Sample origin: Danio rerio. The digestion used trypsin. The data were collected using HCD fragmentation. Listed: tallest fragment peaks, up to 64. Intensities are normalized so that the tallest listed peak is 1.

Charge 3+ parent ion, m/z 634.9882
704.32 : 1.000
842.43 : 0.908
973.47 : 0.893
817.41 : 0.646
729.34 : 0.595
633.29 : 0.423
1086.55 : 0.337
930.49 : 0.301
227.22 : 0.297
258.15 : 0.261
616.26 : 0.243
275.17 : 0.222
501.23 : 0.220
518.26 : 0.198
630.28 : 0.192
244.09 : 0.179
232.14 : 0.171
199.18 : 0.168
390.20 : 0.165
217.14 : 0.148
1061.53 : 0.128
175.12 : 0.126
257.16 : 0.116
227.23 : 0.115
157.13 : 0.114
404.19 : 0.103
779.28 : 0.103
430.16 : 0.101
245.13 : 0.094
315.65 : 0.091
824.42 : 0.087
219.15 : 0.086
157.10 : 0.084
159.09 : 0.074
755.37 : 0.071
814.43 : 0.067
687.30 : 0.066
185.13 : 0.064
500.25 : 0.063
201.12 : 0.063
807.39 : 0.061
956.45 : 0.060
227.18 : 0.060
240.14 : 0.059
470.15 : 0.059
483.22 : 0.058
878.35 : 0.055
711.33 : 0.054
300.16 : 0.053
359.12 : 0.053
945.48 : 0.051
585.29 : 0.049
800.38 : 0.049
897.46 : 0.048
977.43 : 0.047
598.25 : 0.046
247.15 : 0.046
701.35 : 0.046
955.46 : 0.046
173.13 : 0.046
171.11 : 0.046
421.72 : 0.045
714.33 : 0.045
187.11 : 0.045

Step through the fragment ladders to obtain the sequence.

The precursor at m/z 634.9882, charge 3+, has a neutral mass of 1901.943 Da.

The y-ion series, read from the C-terminus, with a start of 19.018 (water plus a proton):
y2 275.17: +256.15 = a gap that may be K + Q (this step gives no order)
y3 390.20: +115.03 = D
y4 518.26: +128.06 = Q
y5 633.29: +115.03 = D
y6 704.32: +71.03 = A
y7 817.41: +113.09 = L/I
y8 930.49: +113.08 = L/I
y9 1061.53: +131.04 = M
From the end of the y ladder to the whole peptide (MH+): 841.42 = an unresolved gap

b ladder (N-terminus first), start = proton (1.007):
b2 258.15: +257.14 = a gap that may be E + K, or R + T (this step gives no order)
b4 501.23: +243.08 = a gap that may be D + Q, or E + N (this step gives no order)
b5 616.26: +115.03 = D
b6 729.34: +113.08 = L/I
b7 842.43: +113.09 = L/I
b8 973.47: +131.04 = M
b9 1086.55: +113.08 = L/I

Reading, N- to C-terminus: [257.14][243.08]DLLMLLADQD[256.15] (unresolved stretches are given as masses). Mass does not tell L from I, so L stands for either.

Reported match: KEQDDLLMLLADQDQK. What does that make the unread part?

KE weighs 257.138, for the gap of 257.14.
QD weighs 243.086, for the gap of 243.08.
QK weighs 256.154, for the gap of 256.15.
Whole peptide: calculated 1901.940 Da, measured 1901.943.

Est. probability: 0.99
Interpreted peaks: {"704.32": "y6", "842.43": "b7", "973.47": "b8", "817.41": "y7", "729.34": "b6", "633.29": "y5", "1086.55": "b9", "930.49": "y8", "258.15": "b2", "616.26": "b5", "275.17": "y2", "501.23": "b4", "518.26": "y4", "244.09": "internal QD", "199.18": "internal LL-CO", "390.20": "y3", "217.14": "internal LM-CO", "1061.53": "y9", "257.16": "y2-H2O", "157.13": "internal LA-CO", "430.16": "internal ADQD", "245.13": "internal LM", "824.42": "b7-H2O", "814.43": "a7", "687.30": "y6-NH3", "185.13": "internal LA", "500.25": "y4-H2O", "227.18": "internal LL", "240.14": "b2-H2O", "483.22": "b4-H2O", "711.33": "b6-H2O", "300.16": "internal LAD", "359.12": "internal QDD", "945.48": "a8", "800.38": "y7-NH3", "598.25": "b5-H2O", "701.35": "a6", "955.46": "b8-H2O", "421.72": "b7++"}